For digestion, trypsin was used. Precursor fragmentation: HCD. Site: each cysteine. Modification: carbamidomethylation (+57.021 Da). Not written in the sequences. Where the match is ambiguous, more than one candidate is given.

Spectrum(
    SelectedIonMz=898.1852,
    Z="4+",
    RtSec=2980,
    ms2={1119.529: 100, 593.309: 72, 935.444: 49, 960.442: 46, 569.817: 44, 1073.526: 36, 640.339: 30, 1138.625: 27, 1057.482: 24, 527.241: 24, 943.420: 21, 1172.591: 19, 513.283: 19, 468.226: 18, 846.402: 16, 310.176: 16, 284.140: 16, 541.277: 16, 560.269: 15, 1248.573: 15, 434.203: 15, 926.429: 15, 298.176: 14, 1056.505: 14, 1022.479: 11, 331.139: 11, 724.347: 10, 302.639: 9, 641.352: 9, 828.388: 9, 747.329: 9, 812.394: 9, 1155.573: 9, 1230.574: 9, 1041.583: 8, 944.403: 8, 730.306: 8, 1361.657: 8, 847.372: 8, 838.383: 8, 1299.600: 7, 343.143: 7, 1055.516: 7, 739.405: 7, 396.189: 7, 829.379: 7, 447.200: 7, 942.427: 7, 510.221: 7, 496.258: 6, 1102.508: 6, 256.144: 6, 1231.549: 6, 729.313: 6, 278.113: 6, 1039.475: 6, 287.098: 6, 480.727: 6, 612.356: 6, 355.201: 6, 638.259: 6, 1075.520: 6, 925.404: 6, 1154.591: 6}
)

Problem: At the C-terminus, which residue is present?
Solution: Lysine, i.e. K.

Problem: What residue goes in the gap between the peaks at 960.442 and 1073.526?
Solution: The separation is 113.084, consistent with leucine or isoleucine (L/I) at residue mass 113.084.

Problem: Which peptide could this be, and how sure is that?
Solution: VGYNPDTVNIVPISGWVGDNMLEPSPNMPWYK
Reliability: almost certain

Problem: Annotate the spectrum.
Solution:
y(2) 310.18
y(3) 496.26
y(4) 593.31
y(5) 724.35
y(7) 935.44
y(7)²⁺ 468.23
y(8) 1022.48
y(9) 1119.53
y(9)²⁺ 560.27
y(10) 1248.57
y(11) 1361.66
b(4) 434.20
b(7) 747.33
b(8) 846.40
b(9) 960.44
b(10) 1073.53
b(11) 1172.59
y(9)-NH3 1102.51
y(10)-NH3 1231.55
b(7)-H2O 729.31
b(7)-NH3 730.31
b(8)-H2O 828.39
b(8)-NH3 829.38
b(9)-H2O 942.43
b(9)-NH3 943.42
b(10)-H2O 1055.52
b(10)-NH3 1056.51
b(11)-H2O 1154.59
b(11)-NH3 1155.57
int. PW-CO 256.14
int. YN 278.11
int. PW 284.14
int. GDN 287.10
int. PIS 298.18
int. SGW 331.14
int. PNM 343.14
int. PSPN 396.19
int. PWY 447.20
int. PISGW 541.28

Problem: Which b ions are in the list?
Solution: b4, b7, b8, b9, b10 and b11.

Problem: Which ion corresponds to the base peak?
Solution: m/z 1119.529 is assigned as y(9), that is, the last 9 residues (PSPNMPWYK), charge 1+.

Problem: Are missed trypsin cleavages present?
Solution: No site was missed.